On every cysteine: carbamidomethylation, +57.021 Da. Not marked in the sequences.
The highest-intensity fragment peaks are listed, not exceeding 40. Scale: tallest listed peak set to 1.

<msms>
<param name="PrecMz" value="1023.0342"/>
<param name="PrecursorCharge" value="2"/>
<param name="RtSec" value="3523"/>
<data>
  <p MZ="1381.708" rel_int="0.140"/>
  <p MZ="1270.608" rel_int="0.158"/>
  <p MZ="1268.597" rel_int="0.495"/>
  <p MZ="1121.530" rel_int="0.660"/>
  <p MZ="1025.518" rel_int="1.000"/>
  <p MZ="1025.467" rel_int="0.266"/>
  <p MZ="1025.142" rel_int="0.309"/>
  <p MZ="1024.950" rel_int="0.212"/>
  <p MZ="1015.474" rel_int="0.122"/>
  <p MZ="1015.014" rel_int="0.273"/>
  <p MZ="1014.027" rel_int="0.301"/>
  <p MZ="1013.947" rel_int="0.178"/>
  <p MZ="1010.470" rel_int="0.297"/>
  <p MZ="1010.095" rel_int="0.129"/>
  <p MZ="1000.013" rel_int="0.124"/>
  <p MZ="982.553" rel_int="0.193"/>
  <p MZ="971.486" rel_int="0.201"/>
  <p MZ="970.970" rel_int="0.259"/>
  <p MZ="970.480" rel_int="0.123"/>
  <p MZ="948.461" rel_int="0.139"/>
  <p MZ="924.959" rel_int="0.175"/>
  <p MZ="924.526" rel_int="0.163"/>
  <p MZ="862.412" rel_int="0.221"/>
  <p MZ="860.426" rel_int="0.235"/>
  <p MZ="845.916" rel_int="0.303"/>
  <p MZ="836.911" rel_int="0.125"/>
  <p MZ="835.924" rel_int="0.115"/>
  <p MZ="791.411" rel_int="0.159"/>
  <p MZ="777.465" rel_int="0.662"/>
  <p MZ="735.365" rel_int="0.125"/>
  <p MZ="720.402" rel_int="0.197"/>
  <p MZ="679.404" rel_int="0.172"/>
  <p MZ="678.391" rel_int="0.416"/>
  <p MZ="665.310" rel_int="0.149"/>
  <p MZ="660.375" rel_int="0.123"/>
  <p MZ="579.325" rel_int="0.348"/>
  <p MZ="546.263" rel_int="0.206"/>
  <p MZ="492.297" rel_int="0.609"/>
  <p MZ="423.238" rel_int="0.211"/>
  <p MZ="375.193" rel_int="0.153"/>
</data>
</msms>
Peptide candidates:
  IGAIHSVVFGGFSANNVAER (good, 90%)
Theoretical neutral mass: 2044.0490 Da; Error: +2.4 ppm; Intensity explained: 45%; Bond coverage: 8 of 19; Measured neutral mass: 2044.054 Da; Stretches of unproven order: I1-I4, G10-F12, S13-V17, A18-R20
Marked peaks: 375.193 is y3 | 860.426 is y8 | 1121.530 is y11 | 1268.597 is y12 | 845.916 is y16++ | 492.297 is b5 | 579.325 is b6 | 678.391 is b7 | 777.465 is b8 | 924.526 is b9 | 835.924 is b17++ | 836.911 is y16-H2O++ | 660.375 is b7-H2O | 1014.027 is parent-H2O++

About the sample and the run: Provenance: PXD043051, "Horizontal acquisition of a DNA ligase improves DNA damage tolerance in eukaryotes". Taxon: Adineta vaga. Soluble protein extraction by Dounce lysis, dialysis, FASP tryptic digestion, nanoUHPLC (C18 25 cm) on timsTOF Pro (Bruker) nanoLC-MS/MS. The peptides result from digestion with trypsin. The spectra were recorded on timsTOF Pro.